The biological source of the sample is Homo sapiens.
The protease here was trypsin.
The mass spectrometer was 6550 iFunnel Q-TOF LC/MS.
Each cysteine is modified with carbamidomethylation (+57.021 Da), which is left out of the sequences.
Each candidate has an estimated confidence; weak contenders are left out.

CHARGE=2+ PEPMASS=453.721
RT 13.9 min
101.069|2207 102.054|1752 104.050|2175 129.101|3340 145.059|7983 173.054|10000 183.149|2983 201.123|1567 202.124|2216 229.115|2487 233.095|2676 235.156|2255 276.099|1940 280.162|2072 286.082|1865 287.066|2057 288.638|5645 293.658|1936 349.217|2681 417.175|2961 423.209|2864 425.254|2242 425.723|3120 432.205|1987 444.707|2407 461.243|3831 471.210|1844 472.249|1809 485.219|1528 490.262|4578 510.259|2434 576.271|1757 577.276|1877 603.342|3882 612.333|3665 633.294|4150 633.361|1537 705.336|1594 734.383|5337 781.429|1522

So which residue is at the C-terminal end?
Lysine (K)

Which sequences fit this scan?
[Carbamyl]-EMLQQSK (85%)

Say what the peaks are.
101.07 is immonium Q, 102.05 is immonium E, 104.05 is immonium M, 129.10 is y1-H2O, 145.06 is a1, 173.05 is b1, 276.10 is a2, 286.08 is b2-H2O, 293.66 is y5-NH3^2, 417.18 is b3, 472.25 is y4-H2O, 490.26 is y4, 603.34 is y5, 734.38 is y6

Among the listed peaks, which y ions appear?
y4, y5 and y6.

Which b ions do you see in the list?
b1 and b3.

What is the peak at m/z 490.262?
m/z 490.262 is due to y4, that is, the last 4 residues (QQSK), charge 1+.

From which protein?
Heat shock protein HSP 90-alpha (HSP90AA1, P07900), residues 401 to 407 (shared; other genes: 2).